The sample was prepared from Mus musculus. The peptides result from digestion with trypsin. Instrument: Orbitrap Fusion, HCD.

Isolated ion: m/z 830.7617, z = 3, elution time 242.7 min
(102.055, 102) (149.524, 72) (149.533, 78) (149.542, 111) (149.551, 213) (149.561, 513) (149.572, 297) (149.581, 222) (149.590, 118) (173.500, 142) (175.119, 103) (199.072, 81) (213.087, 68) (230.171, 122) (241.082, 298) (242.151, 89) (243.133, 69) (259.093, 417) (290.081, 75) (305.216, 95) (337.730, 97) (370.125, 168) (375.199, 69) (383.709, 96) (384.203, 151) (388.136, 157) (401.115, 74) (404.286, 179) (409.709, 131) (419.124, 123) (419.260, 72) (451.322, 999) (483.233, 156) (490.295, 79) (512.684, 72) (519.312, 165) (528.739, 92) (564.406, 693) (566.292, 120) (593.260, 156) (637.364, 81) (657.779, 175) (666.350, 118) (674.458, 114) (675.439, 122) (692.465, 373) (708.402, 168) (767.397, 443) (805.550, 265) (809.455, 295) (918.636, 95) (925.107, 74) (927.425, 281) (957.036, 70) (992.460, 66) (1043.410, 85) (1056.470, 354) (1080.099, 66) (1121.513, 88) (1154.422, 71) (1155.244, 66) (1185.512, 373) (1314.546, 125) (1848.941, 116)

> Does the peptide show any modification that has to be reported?
Yes, this peptide has a TMTpro tag on the N-terminus, oxidation on M3, carbamidomethylation on C5 and a TMTpro tag on K15.

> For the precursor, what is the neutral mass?
Multiplying (m/z − 1.00728) by 3 gives a neutral mass of 2489.263 Da.

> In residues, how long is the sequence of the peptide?
The peptide has 15 residues.

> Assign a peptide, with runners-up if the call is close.
* (+304.21)-VDM(+15.99)TC(+57.02)EEEEELLQLK(+304.21), near certain

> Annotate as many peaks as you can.
E immonium = 102.055, int(EE-H2O) = 241.082, int(LQ) = 242.151, int(EL) = 243.133, int(EE) = 259.093, int(C(+57.02)E) = 290.081, intact tag = 305.216, int(EEE-H2O) = 370.125, int(EEE) = 388.136, int(C(+57.02)EE-H2O) = 401.115, b1 = 404.286, int(C(+57.02)EE) = 419.124, y1 = 451.322, b2 = 519.312, y2 = 564.406, b3 = 666.350, y3-H2O = 674.458, y3-NH3 = 675.439, y3 = 692.465, b4 = 767.397, y4 = 805.550, y5 = 918.636, b5 = 927.425, b6 = 1056.470, b7-CH4SO = 1121.513, b7 = 1185.512, b8 = 1314.546